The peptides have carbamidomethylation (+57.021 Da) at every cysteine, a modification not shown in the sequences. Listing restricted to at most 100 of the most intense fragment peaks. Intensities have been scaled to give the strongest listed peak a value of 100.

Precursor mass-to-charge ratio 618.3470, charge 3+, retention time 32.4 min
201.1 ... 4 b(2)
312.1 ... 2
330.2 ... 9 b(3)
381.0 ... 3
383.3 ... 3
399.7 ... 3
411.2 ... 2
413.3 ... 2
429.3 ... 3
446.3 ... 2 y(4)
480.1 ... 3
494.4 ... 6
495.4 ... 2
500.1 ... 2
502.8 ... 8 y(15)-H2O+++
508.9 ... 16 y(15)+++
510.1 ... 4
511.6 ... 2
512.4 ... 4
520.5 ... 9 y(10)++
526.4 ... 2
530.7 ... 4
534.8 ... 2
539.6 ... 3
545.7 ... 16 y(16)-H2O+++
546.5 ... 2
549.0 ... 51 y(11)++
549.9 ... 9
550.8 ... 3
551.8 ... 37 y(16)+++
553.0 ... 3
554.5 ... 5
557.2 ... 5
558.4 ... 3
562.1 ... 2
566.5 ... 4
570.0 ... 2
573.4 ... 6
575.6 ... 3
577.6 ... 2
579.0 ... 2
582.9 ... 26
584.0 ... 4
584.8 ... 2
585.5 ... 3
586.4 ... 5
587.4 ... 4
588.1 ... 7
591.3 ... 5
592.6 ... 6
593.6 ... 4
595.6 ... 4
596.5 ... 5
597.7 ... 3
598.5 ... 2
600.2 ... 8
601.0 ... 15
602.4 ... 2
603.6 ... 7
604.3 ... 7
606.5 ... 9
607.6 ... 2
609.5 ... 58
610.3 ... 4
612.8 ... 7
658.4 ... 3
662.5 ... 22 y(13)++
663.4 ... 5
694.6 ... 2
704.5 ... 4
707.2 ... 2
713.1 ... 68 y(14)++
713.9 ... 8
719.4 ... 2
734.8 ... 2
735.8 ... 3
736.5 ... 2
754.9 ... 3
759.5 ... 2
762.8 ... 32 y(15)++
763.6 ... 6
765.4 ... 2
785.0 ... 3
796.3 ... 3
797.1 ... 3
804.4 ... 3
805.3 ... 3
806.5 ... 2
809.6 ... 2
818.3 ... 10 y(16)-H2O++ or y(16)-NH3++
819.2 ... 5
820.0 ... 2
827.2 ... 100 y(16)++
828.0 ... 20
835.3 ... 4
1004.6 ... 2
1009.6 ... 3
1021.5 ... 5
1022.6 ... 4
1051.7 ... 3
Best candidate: TVEVTVKGPGPGRESAIR
How sure: 99%
PTMs: none; Molecular formula: C79H137N25O26; Theoretical neutral mass: 1852.0167 Da; Bond coverage: 7 of 17; Protein match: Small ribosomal subunit protein uS11 (rpsK, A6QJ67); Position in protein: 81-98; Taxon: Staphylococcus aureus

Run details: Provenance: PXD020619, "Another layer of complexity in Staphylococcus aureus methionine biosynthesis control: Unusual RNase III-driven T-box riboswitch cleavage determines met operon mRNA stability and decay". The origin of the sample is Staphylococcus aureus subsp. aureus str. Newman. Protein cleavage by trypsin. Peptides were fragmented with CID. Expect fragment mass errors of up to 0.5 m/z.